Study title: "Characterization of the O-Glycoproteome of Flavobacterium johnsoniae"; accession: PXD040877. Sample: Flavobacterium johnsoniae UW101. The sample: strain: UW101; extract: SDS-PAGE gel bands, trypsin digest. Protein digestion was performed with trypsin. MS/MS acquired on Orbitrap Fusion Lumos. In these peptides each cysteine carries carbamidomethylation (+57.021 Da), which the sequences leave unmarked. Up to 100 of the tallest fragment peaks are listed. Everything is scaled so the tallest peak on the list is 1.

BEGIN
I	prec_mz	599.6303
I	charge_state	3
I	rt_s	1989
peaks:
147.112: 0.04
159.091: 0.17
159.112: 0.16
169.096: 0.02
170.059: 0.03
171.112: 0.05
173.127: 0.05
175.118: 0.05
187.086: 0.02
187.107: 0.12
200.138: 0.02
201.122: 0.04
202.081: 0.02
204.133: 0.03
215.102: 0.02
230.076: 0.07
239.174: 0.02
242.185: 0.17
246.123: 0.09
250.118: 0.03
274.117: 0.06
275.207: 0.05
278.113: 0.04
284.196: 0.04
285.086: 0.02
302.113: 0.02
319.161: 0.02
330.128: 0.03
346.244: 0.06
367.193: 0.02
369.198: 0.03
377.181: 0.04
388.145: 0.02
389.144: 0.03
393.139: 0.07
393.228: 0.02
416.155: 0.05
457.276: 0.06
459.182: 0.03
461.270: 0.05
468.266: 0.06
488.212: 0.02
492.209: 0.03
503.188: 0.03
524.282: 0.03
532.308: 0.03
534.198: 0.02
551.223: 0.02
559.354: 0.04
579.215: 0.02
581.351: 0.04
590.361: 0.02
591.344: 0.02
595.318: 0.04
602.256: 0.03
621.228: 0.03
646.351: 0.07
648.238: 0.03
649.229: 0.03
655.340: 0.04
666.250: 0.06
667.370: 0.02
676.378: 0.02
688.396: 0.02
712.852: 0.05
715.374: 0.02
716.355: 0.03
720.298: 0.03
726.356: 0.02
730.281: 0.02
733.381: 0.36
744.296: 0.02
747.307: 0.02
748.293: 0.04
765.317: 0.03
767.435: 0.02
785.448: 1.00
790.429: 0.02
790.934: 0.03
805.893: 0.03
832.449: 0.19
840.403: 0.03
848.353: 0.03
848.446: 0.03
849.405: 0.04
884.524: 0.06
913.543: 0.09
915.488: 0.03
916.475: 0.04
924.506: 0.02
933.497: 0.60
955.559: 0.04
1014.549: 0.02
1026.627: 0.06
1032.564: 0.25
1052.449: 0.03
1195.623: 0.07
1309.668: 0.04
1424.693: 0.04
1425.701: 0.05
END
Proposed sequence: VSWDNYVTVSNADAKK
Conf.: 99%
Modifications: none
Molecular formula: C79H121N21O27
Theoretical neutral mass: 1795.8741 Da
Precursor error: -2.8 ppm
Intensity explained: 57%
Protein: 4Fe-4S ferredoxin, iron-sulfur binding domain protein (Fjoh_1635, A5FJF2)
Location: 585-600
Organism: Flavobacterium johnsoniae
Measured neutral mass: 1795.869 Da
Residues whose order the peaks leave open: none
Ions assigned: y1 +K at 147.112 | y2 +K at 275.207 | y3 +A at 346.244 | y4 +D at 461.270 | y5 +A at 532.308 | y6 +N at 646.351 | y7 +S at 733.381 | y7^2 at 367.193 | y8 +V at 832.449 | y9 +T at 933.497 | y10 +V at 1032.564 | y11 +Y at 1195.623 | y12 +N at 1309.668 | y12^2 at 655.340 | y13 +D at 1424.693 | y13^2 at 712.852 | y14^2 +W at 805.893 | y15^2 +S at 849.405 | b2 +VS at 187.107 | b4 +WD at 488.212 | b5 +N at 602.256 | b6 +Y at 765.317 | y7-H2O at 715.374 | y7-NH3 at 716.355 | y9-H2O at 915.488 | y9-NH3 at 916.475 | y10-H2O at 1014.549 | y15-H2O^2 at 840.403 | b2-H2O at 169.096 | b6-H2O at 747.307 | b6-NH3 at 748.293 | a2 at 159.112 | int VT-CO at 173.127 | int AK at 200.138 | int VT at 201.122 | int SN at 202.081 | int DN at 230.076 | int SW-CO at 246.123 | int NY-CO at 250.118 | int SW at 274.117 | int NY at 278.113 | int WD at 302.113 | int NYV at 377.181 | int SNAD at 388.145 | int SWD at 389.144 | int DNY at 393.139 | int WDN at 416.155 | int DNYV at 492.209 | int SWDN at 503.188 | int WDNY at 579.215 | immonium W at 159.091 | y13 iso1 at 1425.701
Another precursor seems to contribute: GILKPEGLLTR, charge 2, m/z 598.87; its peaks: b2 at 171.112 | y1 at 175.118 | b3 at 284.196 | y5 at 559.354 | y6 at 688.396 | y7 at 785.448 | y8 at 913.543 | y9 at 1026.627